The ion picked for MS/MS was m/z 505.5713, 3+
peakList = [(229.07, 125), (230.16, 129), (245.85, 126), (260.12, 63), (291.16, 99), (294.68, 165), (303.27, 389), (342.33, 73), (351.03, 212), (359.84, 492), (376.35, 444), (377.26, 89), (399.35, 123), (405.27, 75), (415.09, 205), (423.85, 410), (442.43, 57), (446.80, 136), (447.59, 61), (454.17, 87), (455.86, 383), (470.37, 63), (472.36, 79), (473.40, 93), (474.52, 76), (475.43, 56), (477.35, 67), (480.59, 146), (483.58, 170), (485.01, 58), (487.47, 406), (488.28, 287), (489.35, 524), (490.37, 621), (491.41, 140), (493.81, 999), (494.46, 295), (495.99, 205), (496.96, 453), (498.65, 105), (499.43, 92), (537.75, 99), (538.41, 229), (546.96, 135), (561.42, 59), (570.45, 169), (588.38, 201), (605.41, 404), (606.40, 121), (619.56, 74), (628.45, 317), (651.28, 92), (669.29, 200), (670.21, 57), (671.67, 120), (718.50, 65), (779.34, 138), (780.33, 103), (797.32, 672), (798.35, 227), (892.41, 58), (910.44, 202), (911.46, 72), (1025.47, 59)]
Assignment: DGSYDMQIDNK(+229.16)
Assignment confidence: 99%
Elemental formula: C60[13C]4H100N15[15N]O24S; Theoretical neutral mass: 1513.6922 Da; Share of listed intensity explained: 59%; Bond coverage: 8 of 10; Source protein: Methylcrotonoyl-CoA carboxylase subunit alpha, mitochondrial (Mccc1, Q99MR8); Residues: 567-577; Neutral mass: 1513.692 Da; Order not fixed by the main ion series: D1-S3
Peak identities: 797.32 [b7], 490.37 [y2], 489.35 [y6++], 359.84 [y4++], 376.35 [y1], 423.85 [y5++], 605.41 [y3], 303.27 [y3++], 455.86 [b8++], 628.45 [y8++], 798.35 [b7 iso1], 910.44 [b8], 588.38 [y3-NH3], 669.29 [b6], 570.45 [b10++], 491.41 [y2 iso1], 779.34 [b7-H2O], 446.80 [b8-H2O++], 546.96 [y7++], 245.85 [y2++], 399.35 [b7++], 606.40 [y3 iso1], 473.40 [y2-NH3], 651.28 [b6-H2O], 377.26 [y1 iso1], 472.36 [y2-H2O], 405.27 [b4-H2O], 619.56 [y8-H2O++], 911.46 [b8 iso1], 718.50 [y4], 260.12 [b3], 1025.47 [b9], 561.42 [b10-H2O++], 892.41 [b8-H2O], 670.21 [b6 iso1]

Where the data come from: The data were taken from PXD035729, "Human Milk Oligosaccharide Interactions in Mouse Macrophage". Species: Mus musculus. Experimental condition: strain: RAW 264.7; material: macrophage cells; extract: streptavidin enrichment of probe-crosslinked proteins. Peptides were produced with trypsin as the protease. Fragmentation = CID. Fragments were measured at unit resolution, so match them within 0.5 m/z.